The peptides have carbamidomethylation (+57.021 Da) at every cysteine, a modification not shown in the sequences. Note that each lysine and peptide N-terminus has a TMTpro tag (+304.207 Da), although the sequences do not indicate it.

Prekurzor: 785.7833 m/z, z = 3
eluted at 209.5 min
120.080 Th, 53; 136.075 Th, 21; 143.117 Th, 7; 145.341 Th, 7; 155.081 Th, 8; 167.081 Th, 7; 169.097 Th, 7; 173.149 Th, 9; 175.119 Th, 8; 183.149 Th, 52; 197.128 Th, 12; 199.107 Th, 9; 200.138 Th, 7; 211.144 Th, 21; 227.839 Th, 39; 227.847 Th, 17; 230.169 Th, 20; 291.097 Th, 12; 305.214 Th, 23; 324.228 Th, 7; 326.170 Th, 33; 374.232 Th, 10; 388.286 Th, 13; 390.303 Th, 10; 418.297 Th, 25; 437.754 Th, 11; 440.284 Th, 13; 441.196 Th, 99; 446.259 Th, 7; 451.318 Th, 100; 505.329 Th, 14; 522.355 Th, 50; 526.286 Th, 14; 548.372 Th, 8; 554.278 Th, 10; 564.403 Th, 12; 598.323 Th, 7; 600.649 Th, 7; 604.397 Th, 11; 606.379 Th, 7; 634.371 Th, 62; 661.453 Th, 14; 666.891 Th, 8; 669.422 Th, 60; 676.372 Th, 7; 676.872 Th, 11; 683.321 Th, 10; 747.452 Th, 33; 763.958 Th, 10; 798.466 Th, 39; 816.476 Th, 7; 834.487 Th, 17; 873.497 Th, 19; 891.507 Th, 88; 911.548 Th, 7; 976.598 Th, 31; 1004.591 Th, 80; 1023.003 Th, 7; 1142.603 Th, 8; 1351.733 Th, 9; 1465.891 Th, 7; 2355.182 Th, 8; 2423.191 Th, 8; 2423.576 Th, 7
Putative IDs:
  LSEISGIPLDDIEFAK - 99%
Mods: only the fixed ones; Elemental formula: C95[13C]14H177N19[15N]4O33; Calculated mass: 2354.3230 Da; Precursor mass error: +2.1 ppm; Matched intensity: 72%; Bond coverage: 12 of 15; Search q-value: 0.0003; Source protein: Ubiquitin carboxyl-terminal hydrolase 47 (USP47, Q96K76); Taxon: Homo sapiens
Peak assignments:
451.318  y1 +K
522.355  y2 +A
669.422  y3 +F
798.466  y4 +E
911.548  y5 +I
1351.733  y9
676.372  y9++
418.297  b1 +L
505.329  b2 +S
634.371  b3 +E
747.452  b4 +I
834.487  b5 +S
891.507  b6 +G
1004.591  b7 +I
816.476  b5-H2O
873.497  b6-H2O
390.303  a1
606.379  a3
976.598  a7
183.149  int. IP-CO
211.144  int. IP
324.228  int. IPL
326.170  int. PLD
441.196  int. PLDD
554.278  int. PLDDI
683.321  int. PLDDIE
120.080  imm(F)
305.214  intact tag
676.872  y9++ isotope

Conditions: Source organism: Homo sapiens. Sample conditions: method: TMTpro 18-plex, Orbitrap HCD MS2. The protein sample was treated with trypsin for digestion. Peptide fragmentation: HCD.